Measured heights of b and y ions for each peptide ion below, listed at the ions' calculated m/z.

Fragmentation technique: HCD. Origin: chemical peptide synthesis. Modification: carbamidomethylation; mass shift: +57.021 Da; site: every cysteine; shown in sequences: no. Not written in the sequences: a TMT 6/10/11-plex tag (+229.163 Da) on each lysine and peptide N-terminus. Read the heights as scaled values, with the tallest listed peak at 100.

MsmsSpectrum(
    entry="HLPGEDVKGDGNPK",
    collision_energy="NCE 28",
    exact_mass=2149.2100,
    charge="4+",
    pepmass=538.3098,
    mz_array=[237.168,240.660,289.187,294.189,317.697,367.229,376.276,382.219,439.732,445.599,464.606,473.328,480.313,489.266,502.949,521.956,557.642,559.970,587.353,595.337,634.387,636.887,644.393,667.895,694.401,696.406,753.919,758.922,759.420,763.430,782.430,787.433,816.441,835.959,839.452,878.457],
    intensity_array=[66.0,3.0,3.0,3.0,9.0,26.0,18.0,16.0,43.0,35.0,7.0,100.0,64.0,7.0,28.0,22.0,44.0,27.0,29.0,2.0,2.0,8.0,11.0,12.0,14.0,3.0,9.0,4.0,5.0,3.0,13.0,9.0,6.0,5.0,26.0,5.0],
    ion=["y2^2+","b2^2+","b3^2+","y3^2+","b4^2+","b1","y1","b5^2+","b6^2+","b8^3+","b9^3+","y2","b2","b7^2+","b10^3+","b11^3+","y12^3+","b12^3+","y7^2+","y13^3+","b4","y8^2+","y4","b8^2+","y9^2+","b9^2+","b10^2+","y10^2+","y5","b5","b11^2+","y11^2+","y6","y12^2+","b12^2+","b6"]
)

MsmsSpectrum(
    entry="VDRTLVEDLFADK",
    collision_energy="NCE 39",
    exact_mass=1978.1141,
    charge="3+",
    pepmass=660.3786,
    mz_array=[300.687,329.239,351.211,376.276,407.753,444.266,457.287,491.303,521.808,562.340,579.322,635.864,709.408,744.917,768.435,802.430,822.492,825.949,937.519,1042.609,1066.562,1157.636,1270.720],
    intensity_array=[4.0,2.0,3.0,39.0,4.0,7.0,5.0,20.0,12.0,32.0,100.0,18.0,33.0,5.0,5.0,11.0,17.0,2.0,4.0,1.0,2.0,5.0,1.0],
    ion=["b3^2+","b1","b4^2+","y1","b5^2+","b2","b6^2+","y2","b7^2+","y3","b8^2+","b9^2+","y4","b11^2+","y11^2+","b12^2+","y5","y12^2+","y6","b7","y7","b8","b9"]
)

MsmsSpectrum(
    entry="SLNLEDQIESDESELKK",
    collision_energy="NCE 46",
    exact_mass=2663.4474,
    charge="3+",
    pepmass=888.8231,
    mz_array=[317.202,367.270,376.276,423.812,430.286,488.334,531.850,544.329,596.371,657.413,697.401,733.534,786.456,846.618,901.483,975.660,1029.541,1062.692,1142.625,1191.735,1271.668],
    intensity_array=[75.0,2.0,38.0,4.0,43.0,1.0,3.0,100.0,5.0,33.0,1.0,9.0,19.0,4.0,39.0,2.0,12.0,2.0,2.0,2.0,1.0],
    ion=["b1","y2^2+","y1","y3^2+","b2","y4^2+","y5^2+","b3","y6^2+","b4","y8^2+","y2","b5","y3","b6","y4","b7","y5","b8","y6","b9"]
)

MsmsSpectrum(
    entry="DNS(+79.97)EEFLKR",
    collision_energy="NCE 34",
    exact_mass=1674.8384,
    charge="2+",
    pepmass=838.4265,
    mz_array=[175.119,345.197,396.768,459.240,461.290,525.811,532.377,645.461,666.332,751.371,792.529,884.324,921.572,1031.392,1050.615],
    intensity_array=[99.0,100.0,11.0,51.0,7.0,10.0,20.0,16.0,21.0,9.0,50.0,6.0,34.0,5.0,31.0],
    ion=["y1","b1","y4^2+","b2","y5^2+","y6^2+","y2","y3","y8^2+","b8^2+","y4","b5","y5","b6","y6"]
)

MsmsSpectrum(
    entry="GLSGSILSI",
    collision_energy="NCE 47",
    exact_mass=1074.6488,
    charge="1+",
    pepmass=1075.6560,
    mz_array=[132.102,219.134,287.192,400.276,487.308,544.329,631.361,744.445],
    intensity_array=[1.0,2.0,100.0,41.0,36.0,43.0,27.0,1.0],
    ion=["y1","y2","b1","b2","b3","b4","b5","b6"]
)

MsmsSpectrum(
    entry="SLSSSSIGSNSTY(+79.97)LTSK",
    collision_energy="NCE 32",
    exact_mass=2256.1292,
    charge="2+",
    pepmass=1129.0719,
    mz_array=[317.202,376.276,430.286,463.308,517.318,564.355,604.350,677.440,691.382,778.414,891.498,920.469,948.520,1021.517,1035.552,1108.549,1149.595,1222.592,1236.627,1309.624,1337.675,1366.645,1479.729,1566.761,1580.704,1653.793,1693.788,1740.825,1827.857],
    intensity_array=[74.0,97.0,89.0,100.0,67.0,92.0,50.0,54.0,56.0,90.0,86.0,16.0,33.0,16.0,32.0,32.0,28.0,16.0,14.0,16.0,10.0,57.0,17.0,14.0,8.0,7.0,7.0,6.0,9.0],
    ion=["b1","y1","b2","y2","b3","y3","b4","y4","b5","b6","b7","y5","b8","y6","b9","y7","b10","y8","b11","y9","b12","y10","y11","y12","b13","y13","b14","y14","y15"]
)

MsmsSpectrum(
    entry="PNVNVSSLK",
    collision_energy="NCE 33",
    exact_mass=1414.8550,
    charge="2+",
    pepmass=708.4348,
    mz_array=[376.276,441.266,489.360,540.334,576.392,654.377,663.424,753.446,762.492,840.478,876.535,927.510,975.604,1040.594,1089.646],
    intensity_array=[100.0,58.0,24.0,59.0,34.0,66.0,97.0,54.0,38.0,25.0,71.0,28.0,22.0,27.0,13.0],
    ion=["y1","b2","y2","b3","y3","b4","y4","b5","y5","b6","y6","b7","y7","b8","y8"]
)